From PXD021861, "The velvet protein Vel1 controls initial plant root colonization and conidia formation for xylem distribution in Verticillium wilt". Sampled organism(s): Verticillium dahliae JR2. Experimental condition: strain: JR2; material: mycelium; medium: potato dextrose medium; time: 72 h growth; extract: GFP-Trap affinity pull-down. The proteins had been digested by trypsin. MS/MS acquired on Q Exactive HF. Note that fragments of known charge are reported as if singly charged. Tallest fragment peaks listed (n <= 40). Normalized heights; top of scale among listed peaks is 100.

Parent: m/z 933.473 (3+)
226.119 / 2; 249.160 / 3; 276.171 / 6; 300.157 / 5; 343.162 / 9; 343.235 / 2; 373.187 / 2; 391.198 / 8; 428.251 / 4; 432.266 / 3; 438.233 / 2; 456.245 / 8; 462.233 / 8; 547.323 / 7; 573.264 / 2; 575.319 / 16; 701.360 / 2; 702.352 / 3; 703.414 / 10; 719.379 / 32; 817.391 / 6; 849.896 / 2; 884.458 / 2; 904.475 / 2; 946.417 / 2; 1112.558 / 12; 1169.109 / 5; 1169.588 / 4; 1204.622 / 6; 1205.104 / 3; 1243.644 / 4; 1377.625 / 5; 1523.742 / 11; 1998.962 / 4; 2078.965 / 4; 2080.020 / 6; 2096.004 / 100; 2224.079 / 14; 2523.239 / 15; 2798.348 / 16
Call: FKDALKPVFNDLYNAVEDGTETRR
Match probability: 90%
Modifications: none | Formula: C124H192N34O40 | Bond coverage: 10 of 23 | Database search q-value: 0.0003 | Taxon: Verticillium dahliae | Measured neutral mass: 2797.397 Da | Residues the ladder does not order: V8-D11, L12-D18, G19-E21, T22-R24
Fragment matches:
432.266 → y(3) +TRR
719.379 → y(6) +GTE
1523.742 → y(13)
1998.962 → y(17)
2096.004 → y(18) +P
2224.079 → y(19) +K
1112.558 → y(19)(2+)
1169.109 → y(20)(2+) +L
1204.622 → y(21)(2+) +A
2523.239 → y(22) +D
884.458 → y(23)(3+) +K
276.171 → b(2) +FK
391.198 → b(3) +D
462.233 → b(4) +A
575.319 → b(5) +L
703.414 → b(6) +K
2080.020 → b(18)
701.360 → y(6)-H2O
702.352 → y(6)-NH3
817.391 → y(7)-NH3
946.417 → y(8)-NH3
2078.965 → y(18)-NH3
373.187 → b(3)-H2O
547.323 → a(5)
300.157 → internal DAL
343.162 → internal NDL
428.251 → internal KDAL
573.264 → internal PVFND